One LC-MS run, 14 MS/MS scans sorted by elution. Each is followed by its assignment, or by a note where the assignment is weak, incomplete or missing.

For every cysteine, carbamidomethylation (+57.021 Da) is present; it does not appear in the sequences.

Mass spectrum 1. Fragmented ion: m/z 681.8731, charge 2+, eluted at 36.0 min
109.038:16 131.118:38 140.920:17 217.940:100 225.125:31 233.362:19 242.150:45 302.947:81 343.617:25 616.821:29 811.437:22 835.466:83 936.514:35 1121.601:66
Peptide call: LQNATPTNFKTK (90%)
Chemical formula: C60H99N17O19
Protein match: Testis-expressed protein 10 (TEX10, Q9NXF1)
Neutral mass: 1361.732 Da
Peaks accounted for:
225.13,b2-NH3
242.15,b2
616.82,y11-NH3²⁺
835.47,y7
936.51,y8
1121.60,y10

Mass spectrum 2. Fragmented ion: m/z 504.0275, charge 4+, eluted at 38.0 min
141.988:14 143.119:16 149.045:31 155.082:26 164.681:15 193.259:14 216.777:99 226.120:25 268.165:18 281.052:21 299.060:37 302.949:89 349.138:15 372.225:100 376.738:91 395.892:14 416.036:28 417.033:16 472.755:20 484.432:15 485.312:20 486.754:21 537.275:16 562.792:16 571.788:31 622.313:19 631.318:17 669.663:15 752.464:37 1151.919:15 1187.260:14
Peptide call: AGSSKHHGPISTTPGIIPQK (60%)
Neutral mass: 2012.081 Da
Peaks accounted for:
268.17,int(GPI)
372.23,y3
376.74,y7²⁺
485.31,y4
486.75,b10²⁺
571.79,b12-H2O²⁺
622.31,b13-H2O²⁺
631.32,b13²⁺
752.46,y7

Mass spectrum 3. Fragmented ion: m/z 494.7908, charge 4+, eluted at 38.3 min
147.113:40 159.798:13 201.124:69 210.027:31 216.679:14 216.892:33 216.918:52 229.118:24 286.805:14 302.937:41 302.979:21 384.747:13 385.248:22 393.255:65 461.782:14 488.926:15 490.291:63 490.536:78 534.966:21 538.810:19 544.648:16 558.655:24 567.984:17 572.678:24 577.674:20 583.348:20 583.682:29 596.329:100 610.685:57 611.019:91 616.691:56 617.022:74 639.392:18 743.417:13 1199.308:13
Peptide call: DLVIERPRPDSRPAVKK (90%)
Chemical formula: C86H150N28O25
Protein match: Protein PRRC2C (PRRC2C, Q9Y520)
Neutral mass: 1975.134 Da
Peaks accounted for:
147.11,y1
201.12,a2
229.12,b2
393.26,y7²⁺
490.29,b8²⁺
490.54,precursor-NH3⁴⁺
534.97,b14³⁺
538.81,b9²⁺
567.98,b15³⁺
583.35,y15³⁺
583.68,y15³⁺ M+1
596.33,b10²⁺
610.69,b16³⁺
611.02,b16³⁺ M+1

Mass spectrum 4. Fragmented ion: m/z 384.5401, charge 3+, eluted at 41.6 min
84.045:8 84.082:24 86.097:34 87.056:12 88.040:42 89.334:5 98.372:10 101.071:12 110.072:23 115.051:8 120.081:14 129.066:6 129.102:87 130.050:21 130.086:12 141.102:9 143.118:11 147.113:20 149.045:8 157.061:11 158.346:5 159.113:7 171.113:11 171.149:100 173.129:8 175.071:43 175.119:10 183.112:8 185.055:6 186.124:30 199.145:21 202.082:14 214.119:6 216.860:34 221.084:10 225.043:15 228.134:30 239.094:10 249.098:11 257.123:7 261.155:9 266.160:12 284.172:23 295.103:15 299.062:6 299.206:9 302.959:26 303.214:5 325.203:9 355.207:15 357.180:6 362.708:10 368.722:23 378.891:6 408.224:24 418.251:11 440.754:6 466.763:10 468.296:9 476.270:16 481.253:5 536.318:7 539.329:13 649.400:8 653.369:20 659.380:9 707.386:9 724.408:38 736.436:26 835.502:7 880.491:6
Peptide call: DSNVSLKFNK (99%)
Chemical formula: C50H82N14O17
Protein match: Histone acetyltransferase KAT6A (KAT6A, Q92794)
Neutral mass: 1150.598 Da
Peaks accounted for:
84.08,imm. K-NH3
86.10,imm. L/I
87.06,imm. N
88.04,a1
120.08,imm. F
129.10,y1-H2O
130.09,y1-NH3
147.11,y1
175.07,a2
185.06,b2-H2O
261.16,y2
325.20,y5²⁺
368.72,y6²⁺
408.22,y3
418.25,y7²⁺
466.76,y8-NH3²⁺
536.32,y4
649.40,y5
736.44,y6
835.50,y7
Likely also present: VVAGVANALAHK [z=3] - b2 199.15, y2 284.17, y3 355.21, y4 468.30, y5 539.33, y6 653.37, y7 724.41

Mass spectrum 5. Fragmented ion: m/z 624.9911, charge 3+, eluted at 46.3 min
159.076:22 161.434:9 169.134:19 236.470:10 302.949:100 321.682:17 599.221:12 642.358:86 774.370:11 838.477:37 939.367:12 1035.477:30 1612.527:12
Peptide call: SAAPLHSDQQPVPEQLR (60%)
Neutral mass: 1871.951 Da
Peaks accounted for:
159.08,b2
321.68,y5²⁺
642.36,y5
838.48,y7
1035.48,b10

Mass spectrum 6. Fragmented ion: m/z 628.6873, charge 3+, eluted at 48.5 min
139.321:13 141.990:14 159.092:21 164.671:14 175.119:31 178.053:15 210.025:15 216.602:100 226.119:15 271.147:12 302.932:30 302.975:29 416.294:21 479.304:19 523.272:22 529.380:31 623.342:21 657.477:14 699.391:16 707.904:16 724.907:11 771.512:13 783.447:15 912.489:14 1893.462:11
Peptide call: LDNKQNVDWNKLIKR (90%)
Chemical formula: C83H138N26O24
Protein match: Histone acetyltransferase KAT6A (KAT6A, Q92794)
Neutral mass: 1883.040 Da
Peaks accounted for:
159.09,imm. W
175.12,y1
416.29,y3
479.30,y7²⁺
529.38,y4
657.48,y5
771.51,y6

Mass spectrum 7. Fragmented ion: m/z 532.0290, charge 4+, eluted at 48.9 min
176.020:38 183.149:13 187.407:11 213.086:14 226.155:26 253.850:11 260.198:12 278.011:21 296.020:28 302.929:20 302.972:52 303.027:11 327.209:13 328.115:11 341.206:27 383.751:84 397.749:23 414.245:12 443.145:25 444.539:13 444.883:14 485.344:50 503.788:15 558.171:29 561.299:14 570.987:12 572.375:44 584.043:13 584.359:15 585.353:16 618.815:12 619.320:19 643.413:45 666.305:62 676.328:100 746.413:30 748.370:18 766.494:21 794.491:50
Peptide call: RKELGPLPDDDDMASPKLK (99%)
Chemical formula: C91H153N25O31S
Protein match: Protein polybromo-1 (PBRM1, Q86U86)
Neutral mass: 2124.087 Da
Peaks accounted for:
213.09,int(PD)
226.16,int(PK)
260.20,y2
328.12,int(PDD)
341.21,b6²⁺
397.75,b7²⁺
414.25,b3
444.54,y12³⁺
485.34,y4
503.79,b9²⁺
558.17,int(PDDDD)
561.30,b10²⁺
572.38,y5
584.36,b5
618.82,b11²⁺
643.41,y6
666.31,y12²⁺
676.33,b12²⁺
766.49,a7
794.49,b7

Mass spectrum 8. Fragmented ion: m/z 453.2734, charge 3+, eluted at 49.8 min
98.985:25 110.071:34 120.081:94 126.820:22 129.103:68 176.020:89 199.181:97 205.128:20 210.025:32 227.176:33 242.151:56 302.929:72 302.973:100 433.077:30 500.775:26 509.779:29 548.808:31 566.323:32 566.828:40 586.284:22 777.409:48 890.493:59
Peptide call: LLLQLEATKNSK (90%)
Chemical formula: C60H108N16O19
Protein match: Dynactin subunit 2 (DCTN2, Q13561)
Neutral mass: 1356.798 Da
Peaks accounted for:
129.10,y1-H2O
199.18,a2
227.18,b2
500.78,y9-H2O²⁺
509.78,y9²⁺
566.32,y10²⁺
566.83,y10²⁺ M+1
777.41,y7
890.49,y8

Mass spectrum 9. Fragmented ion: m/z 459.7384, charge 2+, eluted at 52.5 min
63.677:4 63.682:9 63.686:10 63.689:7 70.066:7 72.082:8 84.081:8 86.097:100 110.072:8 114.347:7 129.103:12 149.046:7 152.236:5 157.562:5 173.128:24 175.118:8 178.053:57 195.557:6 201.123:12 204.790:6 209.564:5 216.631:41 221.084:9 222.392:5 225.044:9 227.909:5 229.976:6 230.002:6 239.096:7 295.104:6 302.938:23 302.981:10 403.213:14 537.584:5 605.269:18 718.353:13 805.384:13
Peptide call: ISLSDMPR (99%)
Chemical formula: C38H67N11O13S
Protein match: MYND-type zinc finger-containing chromatin reader ZMYND8 (ZMYND8, Q9ULU4)
Neutral mass: 917.462 Da
Peaks accounted for:
70.07,imm. P
86.10,imm. L/I
173.13,a2
175.12,y1
201.12,b2
403.21,y3
605.27,y5
718.35,y6
805.38,y7

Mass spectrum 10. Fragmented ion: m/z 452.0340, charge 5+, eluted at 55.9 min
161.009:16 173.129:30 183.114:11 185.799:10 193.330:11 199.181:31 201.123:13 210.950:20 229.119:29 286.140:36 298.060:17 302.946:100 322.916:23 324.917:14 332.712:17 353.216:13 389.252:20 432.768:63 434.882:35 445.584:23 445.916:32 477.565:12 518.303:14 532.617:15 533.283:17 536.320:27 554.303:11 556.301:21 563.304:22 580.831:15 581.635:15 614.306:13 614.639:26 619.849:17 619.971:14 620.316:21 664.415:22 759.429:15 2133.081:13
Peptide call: IDGLDFCRDSNVSLKFNKK (99%)
Chemical formula: C98H158N28O31S
Protein match: Histone acetyltransferase KAT6A (KAT6A, Q92794)
Neutral mass: 2255.134 Da
Peaks accounted for:
201.12,a2
229.12,b2
286.14,b3
332.71,y5²⁺
389.25,y3
432.77,y7²⁺
532.62,y13³⁺
536.32,y4
581.64,y14³⁺
664.42,y5

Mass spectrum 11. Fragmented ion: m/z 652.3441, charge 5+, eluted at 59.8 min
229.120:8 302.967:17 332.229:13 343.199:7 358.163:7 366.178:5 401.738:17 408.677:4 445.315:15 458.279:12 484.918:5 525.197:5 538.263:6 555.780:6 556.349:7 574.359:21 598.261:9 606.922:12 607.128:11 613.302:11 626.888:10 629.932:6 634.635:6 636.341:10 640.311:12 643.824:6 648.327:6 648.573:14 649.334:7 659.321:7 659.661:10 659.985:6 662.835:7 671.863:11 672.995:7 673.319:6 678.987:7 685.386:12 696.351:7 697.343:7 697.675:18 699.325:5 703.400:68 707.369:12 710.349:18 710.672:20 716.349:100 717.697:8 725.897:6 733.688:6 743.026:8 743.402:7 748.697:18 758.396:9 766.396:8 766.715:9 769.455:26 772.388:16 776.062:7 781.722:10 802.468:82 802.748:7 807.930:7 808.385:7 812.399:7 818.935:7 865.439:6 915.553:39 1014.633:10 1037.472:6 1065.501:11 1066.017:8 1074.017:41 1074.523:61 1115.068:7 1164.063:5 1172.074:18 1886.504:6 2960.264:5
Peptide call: LDHNGKFLNADVQGIHSENGPVLVEELGKK (99%)
Chemical formula: C143H229N41O46
Protein match: OTU domain-containing protein 4 (OTUD4, Q01804)
Neutral mass: 3256.684 Da
Peaks accounted for:
229.12,b2
332.23,y3
343.20,y6-H2O²⁺
358.16,int(VEE)
366.18,b3
401.74,y7²⁺
445.32,y4
458.28,y8²⁺
484.92,b13³⁺
556.35,y10²⁺
574.36,y5
613.30,b11²⁺
659.32,b18³⁺
659.66,b18³⁺ M+1
662.84,b12²⁺
685.39,y6-H2O
697.34,b19³⁺
697.68,b19³⁺ M+1
703.40,y6
716.35,b20³⁺
748.70,b21³⁺
781.72,b22³⁺
802.47,y7
812.40,b7
915.55,y8
1014.63,y9
1065.50,b20-NH3²⁺
1074.02,b20²⁺
1074.52,b20²⁺ M+1
1172.07,b22²⁺

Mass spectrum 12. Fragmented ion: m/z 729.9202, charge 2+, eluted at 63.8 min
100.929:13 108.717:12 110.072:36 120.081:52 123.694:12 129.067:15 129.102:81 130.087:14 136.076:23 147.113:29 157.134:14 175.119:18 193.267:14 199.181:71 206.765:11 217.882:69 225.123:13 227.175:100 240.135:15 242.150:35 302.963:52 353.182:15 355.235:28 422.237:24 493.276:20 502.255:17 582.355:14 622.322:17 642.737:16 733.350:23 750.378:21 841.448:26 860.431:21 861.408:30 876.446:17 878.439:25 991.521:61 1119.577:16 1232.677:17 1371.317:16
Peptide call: ILLQLQQEAFQK (99%)
Chemical formula: C67H111N17O19
Protein match: T-cell leukemia homeobox protein 1 (TLX1, P31314)
Neutral mass: 1457.826 Da
Peaks accounted for:
120.08,imm. F
129.10,y1-H2O
130.09,y1-NH3
147.11,y1
199.18,a2
227.18,b2
242.15,int(LQ)
355.24,int(LLQ)
422.24,y3
493.28,y4
622.32,y5
733.35,y6-NH3
750.38,y6
860.43,y7-H2O
861.41,y7-NH3
878.44,y7
991.52,y8
1119.58,y9
1232.68,y10

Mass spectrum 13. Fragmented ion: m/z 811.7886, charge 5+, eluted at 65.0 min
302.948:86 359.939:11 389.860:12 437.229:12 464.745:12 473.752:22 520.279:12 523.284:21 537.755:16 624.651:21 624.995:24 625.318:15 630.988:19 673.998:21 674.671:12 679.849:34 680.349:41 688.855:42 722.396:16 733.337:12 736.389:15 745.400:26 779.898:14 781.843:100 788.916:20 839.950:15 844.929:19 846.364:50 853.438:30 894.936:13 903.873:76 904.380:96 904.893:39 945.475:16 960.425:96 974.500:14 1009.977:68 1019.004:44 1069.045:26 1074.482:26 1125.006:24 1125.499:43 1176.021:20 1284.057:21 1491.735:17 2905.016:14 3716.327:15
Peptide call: RKHHNSSVVTETISETTEVLDEPFEDSDSERPMPR (90%)
Chemical formula: C169H268N50O64S
Protein match: Histone acetyltransferase KAT6A (KAT6A, Q92794)
Neutral mass: 4053.907 Da
Peaks accounted for:
464.75,b8-H2O²⁺
473.75,b8²⁺
523.28,b9²⁺
537.76,y9²⁺
679.85,b12-H2O²⁺
680.35,b12-NH3²⁺
688.86,b12²⁺
736.39,b13-H2O²⁺
745.40,b13²⁺
779.90,b14-H2O²⁺
781.84,y13²⁺
788.92,b14²⁺
844.93,b15-NH3²⁺
846.36,y14²⁺
853.44,b15²⁺
894.94,b16-H2O²⁺
903.87,y15²⁺
904.38,y15²⁺ M+1
945.48,b17-H2O²⁺
960.43,y16²⁺
1009.98,y17²⁺
1019.00,b18²⁺
1074.48,y9
1125.01,y19²⁺
1125.50,y19²⁺ M+1

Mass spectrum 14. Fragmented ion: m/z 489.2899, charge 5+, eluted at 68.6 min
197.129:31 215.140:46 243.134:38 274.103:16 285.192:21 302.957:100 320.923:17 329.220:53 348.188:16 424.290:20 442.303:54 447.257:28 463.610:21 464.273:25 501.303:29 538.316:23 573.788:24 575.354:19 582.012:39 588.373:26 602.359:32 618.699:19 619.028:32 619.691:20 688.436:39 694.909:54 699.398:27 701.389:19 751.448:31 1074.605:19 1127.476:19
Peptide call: KTVLEQLELSVKDGTILKVSNK (90%)
Chemical formula: C108H192N28O35
Protein match: Histone acetyltransferase KAT6A (KAT6A, Q92794)
Neutral mass: 2441.413 Da
Peaks accounted for:
197.13,int(TI-H2O)
215.14,int(TI)
243.13,int(LE)
274.10,int(DGT)
329.22,b3
348.19,y3
424.29,b4-H2O
442.30,b4
447.26,y4
463.61,y13³⁺
501.30,y14³⁺
575.35,y5
582.01,y16³⁺
688.44,y6
694.91,y13²⁺
699.40,b6
751.45,y14²⁺
1074.61,y10

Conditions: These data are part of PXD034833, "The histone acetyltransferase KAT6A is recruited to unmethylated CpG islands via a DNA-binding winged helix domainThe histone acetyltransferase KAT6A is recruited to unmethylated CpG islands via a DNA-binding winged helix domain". The sample analysed here came from Homo sapiens. Affinity purification–mass spectrometry to identify interaction partners of the histone acetyltransferase KAT6A. FLAG-HA-tagged wild-type KAT6A, a winged helix WH1 KQ-AA DNA-binding mutant and a FLAG-HA-GFP control were stably expressed in HEK293 cells and immunoprecipitated, in biological triplicates. The sample: strain: HEK293; material: cells; extract: FLAG immunoprecipitation. The protease here was trypsin. Recorded with HCD fragmentation (instrument: Q Exactive HF).